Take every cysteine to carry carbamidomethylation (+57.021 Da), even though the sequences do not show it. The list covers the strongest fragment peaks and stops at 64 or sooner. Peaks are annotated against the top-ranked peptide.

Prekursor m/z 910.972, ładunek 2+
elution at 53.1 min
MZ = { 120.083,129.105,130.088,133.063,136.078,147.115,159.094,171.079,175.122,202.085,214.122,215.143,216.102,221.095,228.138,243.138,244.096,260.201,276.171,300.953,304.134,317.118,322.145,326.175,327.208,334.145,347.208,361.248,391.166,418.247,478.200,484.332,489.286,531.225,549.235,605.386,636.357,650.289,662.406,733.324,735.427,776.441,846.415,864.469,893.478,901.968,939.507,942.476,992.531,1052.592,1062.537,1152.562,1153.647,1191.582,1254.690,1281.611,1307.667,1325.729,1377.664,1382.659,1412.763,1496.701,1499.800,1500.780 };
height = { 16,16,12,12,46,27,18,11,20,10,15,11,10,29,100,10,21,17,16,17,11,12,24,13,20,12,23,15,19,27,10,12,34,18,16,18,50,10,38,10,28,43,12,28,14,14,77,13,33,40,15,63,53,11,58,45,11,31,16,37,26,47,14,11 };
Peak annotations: 147.115 y1, 260.201 y2, 361.248 y3, 776.441 y7, 939.507 y8, 1052.592 y9, 1153.647 y10, 1254.690 y11, 1325.729 y12, 1412.763 y13, 1499.800 y14, 221.095 b2, 322.145 b3, 129.105 y1-H2O, 130.088 y1-NH3, 304.134 b3-H2O, 391.166 b4-H2O, 478.200 b5-H2O, 549.235 b6-H2O, 650.289 b7-H2O, 901.968 parent-H2O++, 120.083 F immonium, 136.078 Y immonium
Plausible peptides:
1) YGTSSATTLYNGPFTLK: 0.99
PTMs: none; Molecular formula: C83H125N19O27; Matched intensity: 40%
Probable second peptide in the scan: INVNTECQEVFAAATR/2 at m/z 911.95, with 175.122 y1, 228.138 b2, 276.171 y2, 327.208 b3, 347.208 y3, 418.247 y4, 489.286 y5, 636.357 y6, 735.427 y7, 864.469 y8, 992.531 y9, 1152.562 y10, 1281.611 y11, 1382.659 y12, 1496.701 y13

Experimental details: Sample details: material: bacterial cells; medium: meat simulation medium; time: exponential growth phase. The protease here was trypsin. Instrument = Q Exactive HF-X; fragmentation = HCD.